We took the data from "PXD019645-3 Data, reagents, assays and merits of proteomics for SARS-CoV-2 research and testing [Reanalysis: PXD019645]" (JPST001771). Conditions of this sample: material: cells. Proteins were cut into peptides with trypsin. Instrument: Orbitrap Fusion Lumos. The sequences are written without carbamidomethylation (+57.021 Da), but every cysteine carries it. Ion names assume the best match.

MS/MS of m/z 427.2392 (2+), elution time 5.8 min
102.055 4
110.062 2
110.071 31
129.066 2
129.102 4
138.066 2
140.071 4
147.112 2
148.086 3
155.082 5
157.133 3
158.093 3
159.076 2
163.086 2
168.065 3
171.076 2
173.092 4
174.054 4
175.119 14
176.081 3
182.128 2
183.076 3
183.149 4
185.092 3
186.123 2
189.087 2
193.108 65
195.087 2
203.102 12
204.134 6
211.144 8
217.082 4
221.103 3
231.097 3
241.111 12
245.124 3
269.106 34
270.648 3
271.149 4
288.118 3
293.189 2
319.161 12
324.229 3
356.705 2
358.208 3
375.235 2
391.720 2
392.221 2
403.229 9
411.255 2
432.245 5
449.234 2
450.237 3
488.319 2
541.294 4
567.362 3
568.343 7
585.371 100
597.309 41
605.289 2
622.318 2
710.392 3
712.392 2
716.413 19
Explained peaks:
175.119 y1
375.235 y3
488.319 y4
585.371 y5
293.189 y5++
716.413 y6
269.106 b2
158.093 y1-NH3
245.124 y2-NH3
358.208 y3-NH3
567.362 y5-H2O
568.343 y5-NH3
241.111 a2
183.149 internal-PL-CO
211.144 internal-PL
324.229 internal-PLL
110.071 H immonium
Ranked matches:
  HMPLLSR 99%
Mods: none | Theoretical neutral mass: 852.4640 Da | Share of listed intensity explained: 49% | Stretches of unproven order: L5-S6